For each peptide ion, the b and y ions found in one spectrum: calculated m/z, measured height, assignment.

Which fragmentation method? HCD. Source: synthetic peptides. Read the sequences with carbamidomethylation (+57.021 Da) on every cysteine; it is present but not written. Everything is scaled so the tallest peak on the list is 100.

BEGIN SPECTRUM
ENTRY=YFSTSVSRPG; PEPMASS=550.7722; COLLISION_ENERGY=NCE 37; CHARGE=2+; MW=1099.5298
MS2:
173.092 / 12 (y2); 311.139 / 16 (b2); 329.193 / 4 (y3); 398.171 / 2 (b3); 416.225 / 19 (y4);
515.294 / 14 (y5); 602.326 / 31 (y6); 703.373 / 24 (y7); 790.405 / 100 (y8); 937.474 / 13 (y9)
END SPECTRUM

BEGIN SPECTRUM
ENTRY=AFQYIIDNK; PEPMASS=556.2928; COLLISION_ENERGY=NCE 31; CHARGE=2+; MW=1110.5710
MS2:
147.113 / 46 (y1); 219.113 / 48 (b2); 261.156 / 62 (y2); 301.679 / 5 (y5(2+)); 347.171 / 41 (b3);
376.183 / 51 (y3); 447.240 / 6 (y7(2+)); 489.267 / 70 (y4); 510.235 / 12 (b4); 520.774 / 6 (y8(2+));
602.351 / 59 (y5); 765.414 / 100 (y6); 893.473 / 46 (y7)
END SPECTRUM

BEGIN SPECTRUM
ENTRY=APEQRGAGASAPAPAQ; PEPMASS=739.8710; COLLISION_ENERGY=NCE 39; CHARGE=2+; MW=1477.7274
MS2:
147.076 / 69 (y1); 169.097 / 52 (b2); 218.114 / 48 (y2); 298.140 / 7 (b3); 315.166 / 100 (y3);
384.193 / 2 (b8(2+)); 386.203 / 6 (y4); 426.198 / 1 (b4); 463.228 / 5 (b10(2+)); 483.256 / 9 (y5);
498.746 / 3 (b11(2+)); 547.273 / 1 (b12(2+)); 554.293 / 3 (y6); 582.299 / 6 (b5); 591.305 / 1 (y13(2+));
639.321 / 2 (b6); 710.358 / 2 (b7); 767.379 / 4 (b8); 838.417 / 4 (b9); 897.442 / 9 (y11);
925.449 / 14 (b10); 996.486 / 23 (b11); 1093.538 / 6 (b12); 1164.576 / 25 (b13); 1332.666 / 1 (b15)
END SPECTRUM

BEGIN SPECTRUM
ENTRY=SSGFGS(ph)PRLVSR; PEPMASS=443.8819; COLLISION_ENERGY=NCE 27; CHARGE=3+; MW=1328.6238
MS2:
175.071 / 43 (b2); 175.119 / 15 (y1); 232.093 / 5 (b3); 262.151 / 4 (y2); 361.219 / 3 (y3);
364.232 / 100 (y6(2+)); 474.303 / 4 (y4); 476.242 / 12 (y8(2+)); 549.776 / 19 (y9(2+)); 578.287 / 64 (y10(2+));
621.803 / 18 (y11(2+))
END SPECTRUM

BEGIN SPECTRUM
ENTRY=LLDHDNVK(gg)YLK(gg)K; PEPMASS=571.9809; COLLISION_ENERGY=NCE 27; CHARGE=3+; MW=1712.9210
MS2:
147.113 / 11 (y1); 227.175 / 10 (b2); 342.202 / 5 (b3); 354.669 / 4 (b6(2+)); 389.251 / 22 (y2);
454.272 / 19 (y5(2+)); 502.335 / 35 (y3); 503.806 / 11 (y6(2+)); 525.272 / 24 (b8(2+)); 594.288 / 8 (b5);
606.804 / 10 (b9(2+)); 663.346 / 7 (b10(2+)); 665.398 / 100 (y4); 686.870 / 18 (y9(2+)); 708.331 / 23 (b6);
744.384 / 64 (y10(2+)); 784.415 / 10 (b11(2+)); 800.926 / 58 (y11(2+)); 807.400 / 47 (b7); 907.536 / 21 (y5);
1049.537 / 6 (b8)
END SPECTRUM

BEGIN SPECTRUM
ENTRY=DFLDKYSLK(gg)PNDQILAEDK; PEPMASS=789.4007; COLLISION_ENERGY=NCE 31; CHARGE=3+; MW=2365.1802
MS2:
147.113 / 8 (y1); 262.140 / 22 (y2); 263.103 / 41 (b2); 376.187 / 9 (b3); 391.182 / 9 (y3);
462.219 / 28 (y4); 491.214 / 9 (b4); 523.262 / 1 (y9(2+)); 571.788 / 64 (y10(2+)); 575.304 / 32 (y5);
612.817 / 6 (b9(2+)); 619.309 / 5 (b5); 688.388 / 16 (y6); 692.857 / 15 (y11(2+)); 718.364 / 1 (b11(2+));
749.399 / 2 (y12(2+)); 782.372 / 15 (b6); 792.915 / 2 (y13(2+)); 816.446 / 13 (y7); 869.404 / 14 (b7);
874.447 / 2 (y14(2+)); 896.449 / 2 (b14(2+)); 931.473 / 19 (y8); 938.494 / 5 (y15(2+)); 982.488 / 19 (b8);
988.510 / 2 (b16(2+)); 996.008 / 11 (y16(2+)); 1045.516 / 14 (y9); 1052.550 / 10 (y17(2+)); 1053.031 / 10 (b17(2+));
1142.569 / 100 (y10); 1224.626 / 18 (b9); 1384.707 / 3 (y11)
END SPECTRUM